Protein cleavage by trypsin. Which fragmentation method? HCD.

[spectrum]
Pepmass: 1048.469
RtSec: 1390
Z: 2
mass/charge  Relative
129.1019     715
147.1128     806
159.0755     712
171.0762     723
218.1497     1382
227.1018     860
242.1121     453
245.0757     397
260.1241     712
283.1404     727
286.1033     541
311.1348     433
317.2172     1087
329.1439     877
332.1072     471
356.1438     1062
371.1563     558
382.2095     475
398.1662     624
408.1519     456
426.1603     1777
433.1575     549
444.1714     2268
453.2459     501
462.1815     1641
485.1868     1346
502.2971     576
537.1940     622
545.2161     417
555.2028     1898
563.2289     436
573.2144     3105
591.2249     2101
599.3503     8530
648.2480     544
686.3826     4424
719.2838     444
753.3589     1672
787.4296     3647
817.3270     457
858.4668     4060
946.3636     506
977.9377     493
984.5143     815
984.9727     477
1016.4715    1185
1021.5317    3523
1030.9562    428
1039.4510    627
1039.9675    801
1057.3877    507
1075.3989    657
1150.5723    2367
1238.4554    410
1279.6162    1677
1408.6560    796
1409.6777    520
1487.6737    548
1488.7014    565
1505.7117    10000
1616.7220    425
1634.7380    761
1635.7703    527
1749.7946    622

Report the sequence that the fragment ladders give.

The neutral mass calculated from the precursor m/z 1048.469 and charge 2+ is 2094.923 Da.

y series, reading in from the C-terminus, initial value water plus a proton (19.018):
y1 147.1128: +128.0950 = K
y2 218.1497: +71.0369 = A
y3 317.2172: +99.0675 = V
y5 502.2971: +185.0799 = a gap consistent with A + N, or G + Q
y6 599.3503: +97.0532 = P
y7 686.3826: +87.0323 = S
y8 787.4296: +101.0470 = T
y9 858.4668: +71.0372 = A
y10 1021.5317: +163.0649 = Y
y11 1150.5723: +129.0406 = E
y12 1279.6162: +129.0439 = E
y13 1408.6560: +129.0398 = E
y14 1505.7117: +97.0557 = P
y15 1634.7380: +129.0263 = E
Subtract the last y ion from the whole peptide (MH+): 461.19 = a stretch of undetermined residues

With a proton (1.007) as the starting point, the b ladder from the N-terminus reads:
b2 159.0755: +158.0682 = a gap consistent with A + S, or G + T
b3 260.1241: +101.0486 = T
b5 462.1815: +202.0574 = a gap consistent with D + S
b6 591.2249: +129.0434 = E
b8 817.3270: +226.1021 = a gap consistent with E + P
b9 946.3636: +129.0366 = E
b10 1075.3989: +129.0353 = E

That gives {158.0682}T{202.0574}EPEEEYATSP{185.0799}VAK; these steps do not settle the rest.

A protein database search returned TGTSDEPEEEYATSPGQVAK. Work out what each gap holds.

TG weighs 158.069, for the gap of 158.0682.
SD weighs 202.059, for the gap of 202.0574.
GQ weighs 185.080, for the gap of 185.0799.
Whole peptide: calculated 2094.923 Da, measured 2094.923.

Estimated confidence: secure
Fragment annotation: y(1)-18 (129.1019), y(1) (147.1128), b(2) (159.0755), y(2) (218.1497), internal EP (227.1018), b(3)-18 (242.1121), internal DE (245.0757), b(3) (260.1241), internal PGQ (283.1404), y(3) (317.2172), b(4)-18 (329.1439), internal SDE (332.1072), internal EPE (356.1438), internal PGQV (382.2095), internal TSDE (433.1575), b(5)-18 (444.1714), internal PGQVA (453.2459), b(5) (462.1815), internal EPEE (485.1868), y(5) (502.2971), a(6) (563.2289), b(6)-18 (573.2144), b(6) (591.2249), y(6) (599.3503), internal PEEEY (648.2480), y(7) (686.3826), internal PEEEYA (719.2838), y(14)^2 (753.3589), y(8) (787.4296), b(8) (817.3270), y(9) (858.4668), b(9) (946.3636), y(10) (1021.5317), b(10)-18 (1057.3877), b(10) (1075.3989), y(11) (1150.5723), y(12) (1279.6162), y(13) (1408.6560), y(14) (1505.7117), y(15) (1634.7380)